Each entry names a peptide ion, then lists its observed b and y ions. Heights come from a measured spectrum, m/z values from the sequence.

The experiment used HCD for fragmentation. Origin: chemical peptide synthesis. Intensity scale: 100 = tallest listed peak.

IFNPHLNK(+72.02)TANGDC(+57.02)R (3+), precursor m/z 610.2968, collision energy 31
175.119 ... 68 = y1;
261.160 ... 100 = b2;
305.161 ... 2 = b5++;
375.203 ... 57 = b3;
507.198 ... 20 = y4;
609.314 ... 28 = b5;
727.844 ... 10 = y12++;
784.865 ... 17 = y13++;
793.326 ... 2 = y7;
1036.557 ... 22 = b8;
1137.605 ... 10 = b9;
1357.628 ... 4 = y11

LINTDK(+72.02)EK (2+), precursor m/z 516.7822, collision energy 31
147.113 ... 3 = y1;
227.175 ... 23 = b2;
276.155 ... 3 = y2;
296.153 ... 1 = y4++;
341.218 ... 2 = b3;
346.677 ... 1 = y5++;
379.208 ... 1 = b6++;
403.698 ... 1 = y6++;
442.266 ... 1 = b4;
476.271 ... 11 = y3;
557.293 ... 1 = b5;
591.298 ... 10 = y4;
692.346 ... 18 = y5;
757.409 ... 1 = b6;
806.389 ... 100 = y6;
886.452 ... 1 = b7;
919.473 ... 12 = y7

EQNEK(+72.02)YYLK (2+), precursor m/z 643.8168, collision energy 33
147.113 ... 100 = y1;
258.108 ... 17 = b2;
260.197 ... 64 = y2;
372.151 ... 5 = b3;
423.260 ... 69 = y3;
586.324 ... 72 = y4;
786.440 ... 57 = y5;
864.373 ... 5 = b6;
915.482 ... 35 = y6;
1029.525 ... 67 = y7

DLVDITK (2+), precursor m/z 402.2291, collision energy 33
147.113 ... 33 = y1;
229.118 ... 42 = b2;
248.160 ... 100 = y2;
328.187 ... 18 = b3;
361.245 ... 35 = y3;
443.214 ... 1 = b4;
476.271 ... 54 = y4;
575.340 ... 81 = y5;
688.424 ... 2 = y6

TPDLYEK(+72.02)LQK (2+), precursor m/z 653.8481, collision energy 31
147.113 ... 100 = y1;
199.108 ... 57 = b2;
275.171 ... 33 = y2;
314.135 ... 60 = b3;
388.255 ... 48 = y3;
427.219 ... 59 = b4;
440.742 ... 5 = y6++;
460.224 ... 21 = b7++;
497.284 ... 9 = y7++;
603.324 ... 58 = y9++;
717.414 ... 65 = y5;
719.325 ... 9 = b6;
880.477 ... 96 = y6;
919.441 ... 11 = b7;
993.562 ... 56 = y7;
1032.525 ... 8 = b8;
1108.589 ... 66 = y8;
1160.583 ... 8 = b9;
1205.641 ... 11 = y9

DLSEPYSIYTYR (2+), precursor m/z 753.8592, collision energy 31
175.119 ... 21 = y1;
229.118 ... 38 = b2;
316.150 ... 24 = b3;
338.182 ... 4 = y2;
439.230 ... 9 = y3;
445.193 ... 4 = b4;
531.766 ... 22 = y8++;
602.293 ... 16 = y4;
715.377 ... 13 = y5;
802.409 ... 16 = y6;
965.473 ... 11 = y7;
1062.526 ... 100 = y8;
1068.488 ... 1 = b9;
1191.568 ... 7 = y9;
1278.600 ... 14 = y10;
1332.599 ... 1 = b11